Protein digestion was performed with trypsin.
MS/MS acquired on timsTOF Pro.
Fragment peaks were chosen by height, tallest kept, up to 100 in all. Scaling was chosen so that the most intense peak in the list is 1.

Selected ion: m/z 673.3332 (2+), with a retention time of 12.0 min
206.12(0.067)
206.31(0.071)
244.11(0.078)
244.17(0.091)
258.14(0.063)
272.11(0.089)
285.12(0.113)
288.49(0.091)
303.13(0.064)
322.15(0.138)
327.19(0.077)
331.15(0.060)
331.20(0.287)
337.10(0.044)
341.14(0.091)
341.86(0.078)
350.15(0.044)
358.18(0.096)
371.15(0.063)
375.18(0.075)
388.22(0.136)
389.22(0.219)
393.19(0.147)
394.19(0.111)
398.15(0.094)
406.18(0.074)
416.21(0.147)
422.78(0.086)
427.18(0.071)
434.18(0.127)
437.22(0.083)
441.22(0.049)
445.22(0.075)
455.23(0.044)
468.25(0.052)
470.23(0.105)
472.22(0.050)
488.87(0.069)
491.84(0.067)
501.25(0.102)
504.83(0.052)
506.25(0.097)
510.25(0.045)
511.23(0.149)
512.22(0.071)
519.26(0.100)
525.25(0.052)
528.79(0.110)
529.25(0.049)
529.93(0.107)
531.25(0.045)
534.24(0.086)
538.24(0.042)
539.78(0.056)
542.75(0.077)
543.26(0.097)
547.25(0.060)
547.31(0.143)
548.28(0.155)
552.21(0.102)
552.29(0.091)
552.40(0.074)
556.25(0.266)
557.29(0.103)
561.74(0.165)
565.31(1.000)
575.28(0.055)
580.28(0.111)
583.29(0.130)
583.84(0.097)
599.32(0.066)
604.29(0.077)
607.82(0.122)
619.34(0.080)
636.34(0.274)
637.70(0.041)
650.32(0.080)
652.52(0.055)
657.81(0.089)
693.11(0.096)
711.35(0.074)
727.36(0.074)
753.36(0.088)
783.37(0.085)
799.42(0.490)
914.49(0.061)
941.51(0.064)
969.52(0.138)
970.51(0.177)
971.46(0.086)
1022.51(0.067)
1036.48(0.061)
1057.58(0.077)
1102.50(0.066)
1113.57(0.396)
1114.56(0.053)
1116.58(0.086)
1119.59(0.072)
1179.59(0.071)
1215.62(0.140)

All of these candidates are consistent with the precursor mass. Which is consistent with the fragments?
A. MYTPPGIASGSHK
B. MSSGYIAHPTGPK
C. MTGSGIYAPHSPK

C, sequence MTGSGIYAPHSPK.

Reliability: 99%
Peak annotations:
244.17,y2+
331.20,y3+
468.25,y4+
565.31,y5+
636.34,y6+
799.42,y7+
969.52,y9+
528.79,y10++
1113.57,y11+
557.29,y11++
607.82,y12++
434.18,b5+
547.25,b6+
1102.50,b11+
548.28,y5-NH3+
272.11,b3-H2O+
529.25,b6-H2O+
542.75,b11-H2O++
406.18,a5+
519.26,a6+
258.14,internal-SGI
322.15,internal-PHS
393.19,internal-APHS